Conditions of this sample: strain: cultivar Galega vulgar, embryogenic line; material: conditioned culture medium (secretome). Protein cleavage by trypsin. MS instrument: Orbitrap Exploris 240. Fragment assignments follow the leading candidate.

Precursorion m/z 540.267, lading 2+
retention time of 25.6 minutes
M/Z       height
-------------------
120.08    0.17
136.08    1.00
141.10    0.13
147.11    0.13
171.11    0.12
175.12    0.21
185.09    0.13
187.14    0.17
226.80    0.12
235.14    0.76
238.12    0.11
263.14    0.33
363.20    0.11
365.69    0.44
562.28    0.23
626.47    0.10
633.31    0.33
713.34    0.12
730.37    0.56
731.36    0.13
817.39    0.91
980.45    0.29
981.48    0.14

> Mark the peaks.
[(175.12, "y1 +R"), (562.28, "y4 +NSW"), (633.31, "y5 +A"), (730.37, "y6 +P"), (365.69, "y6++"), (817.39, "y7 +S"), (980.45, "y8 +Y"), (263.14, "b2 +VY"), (713.34, "y6-NH3"), (235.14, "a2"), (185.09, "int SP"), (136.08, "immonium Y")]

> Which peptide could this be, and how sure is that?
#1 VYSPANSWR | 0.99

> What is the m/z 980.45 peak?
Identity of m/z 980.45: y8 - the last 8 residues (YSPANSWR), charge 1+.

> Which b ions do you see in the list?
b2.